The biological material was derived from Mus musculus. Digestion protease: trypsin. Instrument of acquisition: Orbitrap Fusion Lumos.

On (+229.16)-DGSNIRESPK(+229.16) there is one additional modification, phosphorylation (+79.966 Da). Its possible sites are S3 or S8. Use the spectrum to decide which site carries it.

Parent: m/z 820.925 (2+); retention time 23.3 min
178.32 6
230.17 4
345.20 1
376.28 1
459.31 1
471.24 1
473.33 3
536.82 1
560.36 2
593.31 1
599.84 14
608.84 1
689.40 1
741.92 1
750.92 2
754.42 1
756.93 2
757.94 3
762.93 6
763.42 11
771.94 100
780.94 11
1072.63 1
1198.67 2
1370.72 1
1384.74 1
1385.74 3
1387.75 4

What is seen for y7(2+) at 536.82, y3 at 560.36 and y4 at 689.40 fits S3 and does not fit S8. The modification resides on S3; written in full, (+229.16)-DGS(+79.97)NIRESPK(+229.16).

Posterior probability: 99%
Annotation:
tag ion	230.17
b1	345.20
y1	376.28
b3-98	471.24
y2	473.33
y7(2+)	536.82
y3	560.36
y9-98(2+)	599.84
y4	689.40
prec-98(2+)	771.94
y7	1072.63
y9-98	1198.67